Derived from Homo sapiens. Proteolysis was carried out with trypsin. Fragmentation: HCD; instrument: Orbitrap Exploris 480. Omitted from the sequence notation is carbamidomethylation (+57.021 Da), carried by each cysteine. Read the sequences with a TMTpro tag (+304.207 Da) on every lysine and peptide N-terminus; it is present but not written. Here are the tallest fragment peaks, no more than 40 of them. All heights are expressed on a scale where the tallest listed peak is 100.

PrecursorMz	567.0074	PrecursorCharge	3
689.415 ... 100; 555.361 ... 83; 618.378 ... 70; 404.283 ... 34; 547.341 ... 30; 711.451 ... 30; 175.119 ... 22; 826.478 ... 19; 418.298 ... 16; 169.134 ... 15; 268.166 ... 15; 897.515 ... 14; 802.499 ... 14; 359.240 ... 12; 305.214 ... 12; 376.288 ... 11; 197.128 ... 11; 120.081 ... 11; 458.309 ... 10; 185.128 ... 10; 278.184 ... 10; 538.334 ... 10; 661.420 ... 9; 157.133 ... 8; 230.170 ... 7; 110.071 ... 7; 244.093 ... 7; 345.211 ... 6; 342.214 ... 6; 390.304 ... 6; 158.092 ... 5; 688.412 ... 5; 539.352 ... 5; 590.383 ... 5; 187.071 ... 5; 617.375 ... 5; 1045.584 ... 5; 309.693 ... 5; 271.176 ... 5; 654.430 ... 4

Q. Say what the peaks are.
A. 175.119 y1 +R; 359.240 y3 +AL; 458.309 y4 +V; 555.361 y5 +P; 278.184 y5(2+); 654.430 y6 +V; 711.451 y7 +G; 826.478 y8 +D; 897.515 y9 +A; 418.298 b1 +L; 547.341 b2 +E; 618.378 b3 +A; 689.415 b4 +A; 802.499 b5 +L; 1045.584 b8 +ADG; 158.092 y1-NH3; 271.176 y2-NH3; 342.214 y3-NH3; 538.334 y5-NH3; 390.304 a1; 590.383 a3; 661.420 a4; 157.133 AL-CO internal; 169.134 VP-CO internal; 185.128 AL internal; 187.071 AD internal; 197.128 VP internal; 244.093 ADG internal; 268.166 PVA internal; 305.214 whole tag

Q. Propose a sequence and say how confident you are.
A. LEAALADGVPVALR
ID confidence: near certain

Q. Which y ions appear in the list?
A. y1, y3, y4, y5, y6, y7, y8 and y9.

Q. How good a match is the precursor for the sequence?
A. +0.2 ppm, based on a calculated m/z of 567.0073.

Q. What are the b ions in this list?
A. b1, b2, b3, b4, b5 and b8.

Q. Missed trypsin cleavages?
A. Missed sites: 0.